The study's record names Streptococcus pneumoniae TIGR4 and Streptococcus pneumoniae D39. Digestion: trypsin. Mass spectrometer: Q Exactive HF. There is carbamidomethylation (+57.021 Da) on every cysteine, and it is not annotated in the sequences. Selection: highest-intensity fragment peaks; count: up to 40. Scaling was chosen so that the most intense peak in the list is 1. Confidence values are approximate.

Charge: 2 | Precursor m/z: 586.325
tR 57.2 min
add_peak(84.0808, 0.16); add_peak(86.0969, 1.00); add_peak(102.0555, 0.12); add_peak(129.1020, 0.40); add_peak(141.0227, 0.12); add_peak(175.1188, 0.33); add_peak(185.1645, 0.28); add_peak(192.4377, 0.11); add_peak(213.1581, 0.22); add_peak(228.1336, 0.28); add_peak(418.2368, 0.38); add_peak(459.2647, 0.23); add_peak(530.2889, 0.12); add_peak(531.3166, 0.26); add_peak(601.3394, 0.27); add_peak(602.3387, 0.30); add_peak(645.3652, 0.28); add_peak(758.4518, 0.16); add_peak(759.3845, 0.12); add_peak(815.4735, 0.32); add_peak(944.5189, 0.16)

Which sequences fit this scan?
INEGLNIGSVR
How sure: secure, 99%

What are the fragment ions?
86.10	imm. L/I
102.06	imm. E
175.12	y(1)
228.13	b(2)
418.24	y(4)
531.32	y(5)
645.37	y(6)
758.45	y(7)
815.47	y(8)
944.52	y(9)

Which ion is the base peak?
You are looking at imm. L/I at m/z 86.0969, which corresponds to the immonium ion of leucine or isoleucine.